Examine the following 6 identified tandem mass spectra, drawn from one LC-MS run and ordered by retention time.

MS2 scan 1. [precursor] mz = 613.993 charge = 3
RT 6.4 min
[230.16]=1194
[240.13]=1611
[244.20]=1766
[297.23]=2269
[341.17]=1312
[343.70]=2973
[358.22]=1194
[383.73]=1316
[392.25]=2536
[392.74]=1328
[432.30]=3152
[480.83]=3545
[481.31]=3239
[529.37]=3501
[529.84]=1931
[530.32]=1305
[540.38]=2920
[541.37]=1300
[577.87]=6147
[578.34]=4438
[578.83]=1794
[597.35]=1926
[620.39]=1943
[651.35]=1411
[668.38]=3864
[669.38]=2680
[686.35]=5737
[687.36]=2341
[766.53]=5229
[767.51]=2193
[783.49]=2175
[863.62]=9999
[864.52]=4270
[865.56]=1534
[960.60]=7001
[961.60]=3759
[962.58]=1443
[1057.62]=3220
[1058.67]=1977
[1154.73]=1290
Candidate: EQTQQAPPPPPEPAKPK
Confidence: 0.99
Monoisotopic mass: 1838.9527 Da
Backbone bonds with an ion: 7 of 16
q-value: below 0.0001
Assigned peaks:
- 230.16: a2
- 240.13: b2-H2O
- 244.20: y2
- 341.17: b3-H2O
- 343.70: b6++
- 383.73: y7++
- 392.25: b7++
- 432.30: y8++
- 480.83: y9++
- 529.37: y10++
- 540.38: y5
- 541.37: y5 iso1
- 577.87: y11++
- 597.35: b5-H2O
- 668.38: b6-H2O or y13-H2O++
- 686.35: b6
- 687.36: b6 iso1
- 766.53: y7
- 767.51: y7 iso1
- 863.62: y8
- 864.52: y8 iso1
- 960.60: y9
- 961.60: y9 iso1
- 1057.62: y10
- 1058.67: y10 iso1
- 1154.73: y11

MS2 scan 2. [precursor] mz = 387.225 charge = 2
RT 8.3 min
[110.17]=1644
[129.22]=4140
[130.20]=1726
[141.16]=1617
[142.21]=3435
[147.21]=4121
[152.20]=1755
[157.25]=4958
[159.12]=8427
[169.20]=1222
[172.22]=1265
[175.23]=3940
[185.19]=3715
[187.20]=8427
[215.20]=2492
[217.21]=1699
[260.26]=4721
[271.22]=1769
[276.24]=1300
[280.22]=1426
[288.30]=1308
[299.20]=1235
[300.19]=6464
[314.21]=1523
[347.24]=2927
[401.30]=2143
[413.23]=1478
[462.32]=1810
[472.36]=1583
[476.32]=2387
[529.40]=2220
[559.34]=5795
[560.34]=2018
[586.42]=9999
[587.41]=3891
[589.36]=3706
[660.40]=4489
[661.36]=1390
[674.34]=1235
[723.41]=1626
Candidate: LTPSDIK
Confidence: 0.95
Monoisotopic mass: 772.4331 Da
Backbone bonds with an ion: 5 of 6
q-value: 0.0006
Assigned peaks:
- 129.22: y1-H2O
- 147.21: y1
- 187.20: a2
- 215.20: b2
- 260.26: y2
- 280.22: y5++
- 462.32: y4
- 559.34: y5
- 560.34: y5 iso1
- 660.40: y6
- 661.36: y6 iso1

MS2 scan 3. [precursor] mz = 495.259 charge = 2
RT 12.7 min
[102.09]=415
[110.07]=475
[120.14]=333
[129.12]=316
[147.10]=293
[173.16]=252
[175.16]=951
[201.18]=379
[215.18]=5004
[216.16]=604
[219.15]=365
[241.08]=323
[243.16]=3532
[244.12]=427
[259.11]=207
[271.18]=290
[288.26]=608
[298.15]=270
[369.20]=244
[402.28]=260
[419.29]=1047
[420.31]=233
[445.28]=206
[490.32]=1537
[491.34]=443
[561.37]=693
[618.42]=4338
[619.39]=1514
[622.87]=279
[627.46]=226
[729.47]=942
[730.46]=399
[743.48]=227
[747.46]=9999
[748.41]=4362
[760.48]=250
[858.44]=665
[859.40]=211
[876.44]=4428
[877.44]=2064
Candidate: IEEGAAMIR
Confidence: 0.99
Monoisotopic mass: 988.5012 Da
Backbone bonds with an ion: 8 of 8
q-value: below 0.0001
Assigned peaks:
- 175.16: y1
- 215.18: a2
- 243.16: b2
- 271.18: y2-NH3
- 288.26: y2
- 402.28: y3-NH3
- 419.29: y3
- 420.31: y3 iso1
- 490.32: y4
- 491.34: y4 iso1
- 561.37: y5
- 618.42: y6
- 619.39: y6 iso1
- 729.47: y7-H2O
- 747.46: y7
- 748.41: y7 iso1
- 858.44: y8-H2O
- 876.44: y8
- 877.44: y8 iso1

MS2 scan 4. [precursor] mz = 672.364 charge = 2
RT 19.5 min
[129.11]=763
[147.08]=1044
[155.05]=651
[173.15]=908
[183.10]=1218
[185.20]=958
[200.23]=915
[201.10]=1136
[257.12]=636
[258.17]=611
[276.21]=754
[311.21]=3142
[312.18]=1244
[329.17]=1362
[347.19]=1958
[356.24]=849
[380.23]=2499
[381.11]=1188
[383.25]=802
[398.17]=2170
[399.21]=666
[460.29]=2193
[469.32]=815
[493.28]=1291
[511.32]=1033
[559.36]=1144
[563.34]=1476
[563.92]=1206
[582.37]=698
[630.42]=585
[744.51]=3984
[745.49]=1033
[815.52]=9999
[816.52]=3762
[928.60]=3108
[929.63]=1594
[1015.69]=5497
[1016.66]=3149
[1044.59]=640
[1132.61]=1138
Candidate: EAQSLAANVIAEK
Confidence: 0.99
Monoisotopic mass: 1342.7092 Da
Backbone bonds with an ion: 10 of 12
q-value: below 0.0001
Assigned peaks:
- 129.11: y1-H2O
- 147.08: y1
- 173.15: a2
- 183.10: b2-H2O
- 201.10: b2
- 276.21: y2
- 311.21: b3-H2O
- 329.17: b3
- 347.19: y3
- 398.17: b4-H2O
- 460.29: y4
- 511.32: b5-H2O
- 559.36: y5
- 563.34: y11-H2O++
- 582.37: b6-H2O
- 744.51: y7
- 745.49: y7 iso1
- 815.52: y8
- 816.52: y8 iso1
- 928.60: y9
- 929.63: y9 iso1
- 1015.69: y10
- 1016.66: y10 iso1

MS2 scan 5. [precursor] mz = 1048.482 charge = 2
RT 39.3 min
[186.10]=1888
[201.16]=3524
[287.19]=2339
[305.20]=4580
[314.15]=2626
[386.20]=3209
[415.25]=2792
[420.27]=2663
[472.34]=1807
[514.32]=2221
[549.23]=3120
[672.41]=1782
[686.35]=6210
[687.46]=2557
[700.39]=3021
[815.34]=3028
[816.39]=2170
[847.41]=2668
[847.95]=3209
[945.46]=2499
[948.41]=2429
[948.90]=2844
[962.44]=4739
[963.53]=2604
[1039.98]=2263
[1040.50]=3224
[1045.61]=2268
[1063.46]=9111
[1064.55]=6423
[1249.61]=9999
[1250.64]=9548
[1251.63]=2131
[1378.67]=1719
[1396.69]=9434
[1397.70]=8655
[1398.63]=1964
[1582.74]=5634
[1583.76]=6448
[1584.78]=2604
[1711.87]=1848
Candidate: VTGQQWFWTFEHEDGTK
Confidence: 0.99
Monoisotopic mass: 2094.9436 Da
Backbone bonds with an ion: 12 of 16
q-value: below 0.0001
Assigned peaks:
- 201.16: b2
- 287.19: y3-H2O
- 305.20: y3
- 386.20: b4
- 420.27: y4
- 514.32: b5
- 549.23: y5
- 672.41: a6
- 686.35: y6
- 687.46: y6 iso1
- 700.39: b6
- 815.34: y7
- 847.41: b7
- 945.46: y8-NH3
- 948.90: y15++
- 962.44: y8
- 963.53: y8 iso1
- 1063.46: y9
- 1064.55: y9 iso1
- 1249.61: y10
- 1250.64: y10 iso1
- 1378.67: y11-H2O
- 1396.69: y11
- 1397.70: y11 iso1
- 1582.74: y12
- 1583.76: y12 iso1

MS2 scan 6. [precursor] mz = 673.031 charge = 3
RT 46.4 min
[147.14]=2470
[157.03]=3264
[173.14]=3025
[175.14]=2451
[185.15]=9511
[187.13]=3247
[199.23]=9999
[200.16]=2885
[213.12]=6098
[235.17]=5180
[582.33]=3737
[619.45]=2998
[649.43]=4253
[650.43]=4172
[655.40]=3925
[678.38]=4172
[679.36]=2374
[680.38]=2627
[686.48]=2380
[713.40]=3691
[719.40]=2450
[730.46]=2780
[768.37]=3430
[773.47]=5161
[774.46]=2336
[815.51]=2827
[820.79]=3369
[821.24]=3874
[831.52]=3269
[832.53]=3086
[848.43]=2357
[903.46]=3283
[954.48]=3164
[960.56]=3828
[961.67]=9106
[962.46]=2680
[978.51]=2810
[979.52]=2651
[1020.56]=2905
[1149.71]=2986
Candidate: IVPSLETQGMGMSAEILLK
Confidence: 0.90
Monoisotopic mass: 2016.0635 Da
Backbone bonds with an ion: 6 of 18
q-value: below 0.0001
Assigned peaks:
- 147.14: y1
- 185.15: a2
- 213.12: b2
- 686.48: y6
- 773.47: y7
- 774.46: y7 iso1
- 903.46: y17++
- 961.67: y9
- 1149.71: y11

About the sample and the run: Organism(s): Nitrosopumilus maritimus SCM1. Mid-exponential cells; proteins extracted by modified bead-beating method, trypsin digested; LC-MS/MS on Dionex nanoLC coupled to Thermo Orbitrap Fusion. Experimental condition: strain: SCM1; material: whole cells; medium: trace metal clean medium with 1 mM ammonia. The peptides result from digestion with trypsin. Analysis was carried out on Orbitrap Fusion. Expect fragment mass errors of up to 0.5 m/z.